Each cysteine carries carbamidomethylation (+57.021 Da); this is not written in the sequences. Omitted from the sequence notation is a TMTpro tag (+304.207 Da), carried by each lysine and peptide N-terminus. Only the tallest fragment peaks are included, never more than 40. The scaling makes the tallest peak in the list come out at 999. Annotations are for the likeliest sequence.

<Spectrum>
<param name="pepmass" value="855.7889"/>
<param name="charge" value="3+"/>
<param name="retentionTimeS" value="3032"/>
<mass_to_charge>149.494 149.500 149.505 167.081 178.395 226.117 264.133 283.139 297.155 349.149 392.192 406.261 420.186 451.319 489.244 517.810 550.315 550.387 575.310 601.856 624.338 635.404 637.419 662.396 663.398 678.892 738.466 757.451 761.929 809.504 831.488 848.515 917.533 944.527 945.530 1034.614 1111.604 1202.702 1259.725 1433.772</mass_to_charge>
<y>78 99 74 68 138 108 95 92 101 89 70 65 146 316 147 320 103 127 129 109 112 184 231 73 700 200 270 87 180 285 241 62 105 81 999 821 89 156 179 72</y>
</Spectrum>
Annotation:
451.319: y1 +K
550.387: y2 +V
637.419: y3 +S
738.466: y4 +T
809.504: y5 +A
1034.614: y7 +PQ
517.810: y7(2+)
1202.702: y9 +PA
601.856: y9(2+)
1259.725: y10 +G
678.892: y11(2+) +P
406.261: b1 +T
550.315: b3 +SG
663.398: b4 +L
831.488: b6 +PA
945.530: b7 +N
761.929: y13-H3PO4(2+)
1111.604: b9-H3PO4
1433.772: b13-H3PO4
635.404: a4
917.533: a7
226.117: internal PQ
283.139: internal PAN
297.155: internal APQ
Interpretation: TSGLPANPS(ph)PGPAPQATSVK
How sure: almost certain, 99%
Modifications: phosphorylation on S9; Calculated mass: 2564.3497 Da; Share of listed intensity explained: 80%; Cleavages seen: 14 of 19; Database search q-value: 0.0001; Source protein: KAT8 regulatory NSL complex subunit 3 (KANSL3, Q9P2N6); Location: 765-784; Organism: Homo sapiens

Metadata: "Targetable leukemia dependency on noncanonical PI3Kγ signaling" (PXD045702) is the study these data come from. The sample was obtained from Homo sapiens. Recorded for this sample: extract: phosphopeptide enrichment (Fe-NTA). Digestion: trypsin. Spectra from Orbitrap Fusion Lumos, fragmentation method HCD.